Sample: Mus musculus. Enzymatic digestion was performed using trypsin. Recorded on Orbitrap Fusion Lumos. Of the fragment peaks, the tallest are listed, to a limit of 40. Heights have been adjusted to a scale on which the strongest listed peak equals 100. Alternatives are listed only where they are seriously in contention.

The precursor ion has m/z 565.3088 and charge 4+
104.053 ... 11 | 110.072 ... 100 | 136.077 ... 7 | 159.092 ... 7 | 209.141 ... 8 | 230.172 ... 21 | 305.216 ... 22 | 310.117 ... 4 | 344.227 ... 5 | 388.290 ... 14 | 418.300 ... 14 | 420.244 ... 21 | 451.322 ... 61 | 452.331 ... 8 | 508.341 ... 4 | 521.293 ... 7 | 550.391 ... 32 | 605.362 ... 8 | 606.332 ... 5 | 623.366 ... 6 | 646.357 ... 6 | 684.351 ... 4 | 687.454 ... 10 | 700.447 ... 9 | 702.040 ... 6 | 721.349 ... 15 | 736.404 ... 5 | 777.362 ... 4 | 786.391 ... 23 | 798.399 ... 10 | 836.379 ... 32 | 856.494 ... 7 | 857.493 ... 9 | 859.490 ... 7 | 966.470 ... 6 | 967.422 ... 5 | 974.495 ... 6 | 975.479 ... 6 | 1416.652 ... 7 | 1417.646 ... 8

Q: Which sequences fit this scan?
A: [TMTpro]-DWDDMK[TMTpro]GDHVK[TMTpro] - secure

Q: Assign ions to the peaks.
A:
  110.07 immonium H
  451.32 y1
  550.39 y2
  836.38 b4
  786.39 b8(2+)
  305.22 cleaved tag
  420.24 b1
  721.35 b3
  104.05 immonium M
  687.45 y3
  605.36 int. K[TMTpro]GD
  159.09 immonium W
  859.49 y5
  967.42 b5
  344.23 y3(2+)
  736.40 int. DMK[TMTpro]G
  606.33 b2
  310.12 int. GDH